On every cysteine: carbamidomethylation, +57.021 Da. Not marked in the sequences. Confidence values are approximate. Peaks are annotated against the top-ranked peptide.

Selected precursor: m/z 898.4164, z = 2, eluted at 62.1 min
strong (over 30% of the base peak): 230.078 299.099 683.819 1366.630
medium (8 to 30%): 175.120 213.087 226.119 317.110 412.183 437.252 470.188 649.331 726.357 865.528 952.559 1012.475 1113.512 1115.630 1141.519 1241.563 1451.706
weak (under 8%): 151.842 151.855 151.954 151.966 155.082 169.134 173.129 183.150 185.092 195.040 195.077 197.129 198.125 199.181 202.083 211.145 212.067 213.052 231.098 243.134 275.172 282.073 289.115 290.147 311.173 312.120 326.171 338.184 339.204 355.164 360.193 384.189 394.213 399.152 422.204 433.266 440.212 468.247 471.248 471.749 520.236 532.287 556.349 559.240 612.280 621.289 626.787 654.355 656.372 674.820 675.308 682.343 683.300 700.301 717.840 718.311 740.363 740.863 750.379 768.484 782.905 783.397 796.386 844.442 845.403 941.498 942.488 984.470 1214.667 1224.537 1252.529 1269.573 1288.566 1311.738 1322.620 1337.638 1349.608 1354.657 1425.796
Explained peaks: y1 = 175.120 | IP-28 internal = 183.150 | PD-28 internal = 185.092 | PQ-28 internal = 198.125 | a2 = 202.083 | IP internal = 211.145 | b2-18 = 212.067 | b2-17 = 213.052 | PD internal = 213.087 | PQ internal = 226.119 | b2 = 230.078 | a3 = 289.115 | b3-18 = 299.099 | b3 = 317.110 | y2 = 338.184 | IPQ internal = 339.204 | PQE internal = 355.164 | b4-18 = 412.183 | y3 = 437.252 | IPQE internal = 468.247 | PQED internal = 470.188 | y5 = 649.331 | y11-18^2 = 674.820 | y11-17^2 = 675.308 | y11^2 = 683.819 | PQEDFT internal = 718.311 | y12^2 = 740.363 | y12^2 13C = 740.863 | y6 = 750.379 | y8 = 1012.475 | y9 = 1141.519 | y10 = 1269.573 | y11-17 = 1349.608 | y11 = 1366.630
Proposed peptide: NDSIPQEDFTPDVYR (99%)
Explained intensity: 63%
Bond coverage: 11 of 14
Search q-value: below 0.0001
Protein: 1-phosphatidylinositol 4,5-bisphosphate phosphodiesterase beta-1 (Plcb1, Q9Z1B3)
Residues: 199-213
Neutral mass: 1794.818 Da
Order not shown by the fragments: N1-D2, D8-F9, P11-D12

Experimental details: Sampled organism(s): Mus musculus. Sample details: material: brain tryptic digest; dose: 100 ng peptide injected. Digestion was done with trypsin. Fragmentation: HCD; instrument: Q Exactive.